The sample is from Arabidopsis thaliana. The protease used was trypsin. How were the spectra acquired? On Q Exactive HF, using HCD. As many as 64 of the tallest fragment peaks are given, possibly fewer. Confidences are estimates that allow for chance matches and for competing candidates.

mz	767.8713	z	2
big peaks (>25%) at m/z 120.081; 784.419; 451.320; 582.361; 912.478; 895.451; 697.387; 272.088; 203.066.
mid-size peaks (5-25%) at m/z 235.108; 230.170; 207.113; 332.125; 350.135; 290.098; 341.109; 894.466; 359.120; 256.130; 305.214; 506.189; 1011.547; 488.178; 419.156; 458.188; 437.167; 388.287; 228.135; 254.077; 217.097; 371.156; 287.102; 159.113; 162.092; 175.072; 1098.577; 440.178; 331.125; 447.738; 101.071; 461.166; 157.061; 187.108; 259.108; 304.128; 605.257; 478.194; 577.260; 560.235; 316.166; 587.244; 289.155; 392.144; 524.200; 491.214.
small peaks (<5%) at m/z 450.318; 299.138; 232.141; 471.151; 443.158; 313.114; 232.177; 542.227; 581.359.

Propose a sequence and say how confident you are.
FSDSSVQSDMK(tmtpro) [very strong, 99%]

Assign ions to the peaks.
101.071	Q immonium
120.081	F immonium
157.061	internal-SS-H2O
159.113	internal-SV-CO
175.072	internal-SS
187.108	internal-SV
203.066	internal-SD
207.113	a2
217.097	b2-H2O
228.135	internal-VQ
235.108	b2
272.088	internal-SDS-H2O
290.098	internal-SDS
305.214	tag ion
313.114	internal-QSD-H2O
331.125	internal-QSD
332.125	b3-H2O
350.135	b3
419.156	b4-H2O
437.167	b4
447.738	y5-H2O++
451.320	y1
506.189	b5-H2O
524.200	b5
582.361	y2
605.257	b6-H2O
697.387	y3
784.419	y4
894.466	y5-H2O
895.451	y5-NH3
912.478	y5
1011.547	y6
1098.577	y7

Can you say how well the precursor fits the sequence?
Since the calculated m/z is 767.8726, the error works out to -1.6 ppm.

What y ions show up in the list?
y1, y2, y3, y4, y5, y6 and y7.